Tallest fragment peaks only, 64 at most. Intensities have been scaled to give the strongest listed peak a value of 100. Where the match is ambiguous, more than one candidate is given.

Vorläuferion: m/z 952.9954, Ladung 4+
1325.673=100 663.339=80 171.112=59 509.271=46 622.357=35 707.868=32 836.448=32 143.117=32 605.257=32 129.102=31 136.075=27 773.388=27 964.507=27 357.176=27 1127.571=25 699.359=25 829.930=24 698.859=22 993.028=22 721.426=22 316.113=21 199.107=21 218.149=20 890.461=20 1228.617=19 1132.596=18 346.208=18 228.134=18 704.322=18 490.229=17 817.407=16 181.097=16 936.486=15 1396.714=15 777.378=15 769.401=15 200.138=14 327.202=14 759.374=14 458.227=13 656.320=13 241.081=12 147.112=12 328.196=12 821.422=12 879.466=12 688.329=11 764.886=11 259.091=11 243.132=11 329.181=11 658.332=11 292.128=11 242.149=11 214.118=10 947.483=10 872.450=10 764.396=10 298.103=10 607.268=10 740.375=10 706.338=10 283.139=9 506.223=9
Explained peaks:
y1-H2O	129.10
Imm-Y	136.08
a2	143.12
y1	147.11
b2	171.11
internal PT-H2O	181.10
internal PT	199.11
y2-H2O	200.14
internal VN	214.12
y2	218.15
internal NL	228.13
internal EE-H2O	241.08
b3	242.15
internal LE	243.13
internal EE	259.09
internal PNA	283.14
internal YQ	292.13
internal EEG-H2O	298.10
internal EEG	316.11
internal LVN	327.20
y3-H2O	328.20
y3-NH3	329.18
y3	346.21
b4	357.18
b5	458.23
internal PTYQ	490.23
internal YQDV	506.22
y4	509.27
internal PTYQD	605.26
y5	622.36
y11^2	663.34
b7-H2O	688.33
y12^2	698.86
b14-NH3^2	699.36
internal PTYQDV	704.32
b7	706.34
b14^2	707.87
y6	721.43
b15^2	773.39
b8	777.38
b16-NH3^2	821.42
b16^2	829.93
y7	836.45
b9-H2O	872.45
b17^2	879.47
b9	890.46
b18^2	936.49
y8-NH3	947.48
y8	964.51
b19^2	993.03
y9	1127.57
b11	1132.60
y10	1228.62
y11	1325.67
y12	1396.71
Proposed peptide: VAADTFTALKNPNAMLVNLEEGLAPTYQDVLYQAK [0.99]
PTMs: none
Monoisotopic mass: 3807.9393 Da
Error: +3.5 ppm
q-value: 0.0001

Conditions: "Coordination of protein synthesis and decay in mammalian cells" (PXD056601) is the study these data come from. The sample was obtained from Mus musculus. The peptides come from proteins digested with trypsin. Acquisition: HCD on Orbitrap Exploris 480.